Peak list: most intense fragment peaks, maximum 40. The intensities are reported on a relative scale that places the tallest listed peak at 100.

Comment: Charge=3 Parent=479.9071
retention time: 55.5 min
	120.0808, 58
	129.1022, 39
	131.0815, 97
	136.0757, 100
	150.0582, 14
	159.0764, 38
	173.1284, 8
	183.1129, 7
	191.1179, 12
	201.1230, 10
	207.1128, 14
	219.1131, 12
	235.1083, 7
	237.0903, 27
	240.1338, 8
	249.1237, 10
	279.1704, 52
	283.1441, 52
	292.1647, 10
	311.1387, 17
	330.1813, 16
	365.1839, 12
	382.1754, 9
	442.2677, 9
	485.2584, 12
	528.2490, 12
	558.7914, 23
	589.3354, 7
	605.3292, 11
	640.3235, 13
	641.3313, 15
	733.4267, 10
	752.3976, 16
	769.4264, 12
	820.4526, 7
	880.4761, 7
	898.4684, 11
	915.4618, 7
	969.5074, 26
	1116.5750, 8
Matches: {"SAYFAEKLYKSM": "very high"}
Formula: C67H100N14O19S; Error: -1.1 ppm; Intensity explained: 76%; Cleavages seen: 10 of 11; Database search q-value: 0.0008; Precursor neutral mass: 1436.699 Da; Order taken from the database: S1-A2
Matched peaks:
	120.0808, 58 <imm F>
	129.1022, 39 <unassigned>
	131.0815, 97 <a_2>
	136.0757, 100 <imm Y>
	150.0582, 14 <y_1>
	159.0764, 38 <b_2>
	173.1284, 8 <unassigned>
	183.1129, 7 <unassigned>
	191.1179, 12 <FA-CO internal>
	201.1230, 10 <unassigned>
	207.1128, 14 <AY-CO internal>
	219.1131, 12 <FA internal>
	235.1083, 7 <AY internal>
	237.0903, 27 <y_2>
	240.1338, 8 <unassigned>
	249.1237, 10 <unassigned>
	279.1704, 52 <unassigned>
	283.1441, 52 <YF-CO internal>
	292.1647, 10 <YK internal>
	311.1387, 17 <YF internal>
	330.1813, 16 <unassigned>
	365.1839, 12 <y_3>
	382.1754, 9 <AYF internal>
	442.2677, 9 <AEKL internal>
	485.2584, 12 <y_8++>
	528.2490, 12 <y_4>
	558.7914, 23 <y_9++>
	589.3354, 7 <unassigned>
	605.3292, 11 <unassigned>
	640.3235, 13 <y_10++>
	641.3313, 15 <y_5>
	733.4267, 10 <unassigned>
	752.3976, 16 <y_6-NH3>
	769.4264, 12 <y_6>
	820.4526, 7 <unassigned>
	880.4761, 7 <unassigned>
	898.4684, 11 <y_7>
	915.4618, 7 <unassigned>
	969.5074, 26 <y_8>
	1116.5750, 8 <y_9>

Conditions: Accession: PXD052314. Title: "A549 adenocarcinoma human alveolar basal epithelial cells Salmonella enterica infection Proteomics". Species in the dataset: Escherichia coli and Homo sapiens. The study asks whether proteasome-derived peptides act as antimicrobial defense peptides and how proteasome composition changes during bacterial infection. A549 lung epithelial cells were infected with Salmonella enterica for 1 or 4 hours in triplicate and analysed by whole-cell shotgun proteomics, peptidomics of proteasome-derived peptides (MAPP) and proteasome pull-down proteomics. Peptides analyzed as is, no protease digest. Instrument and fragmentation method: Orbitrap Exploris 480, HCD.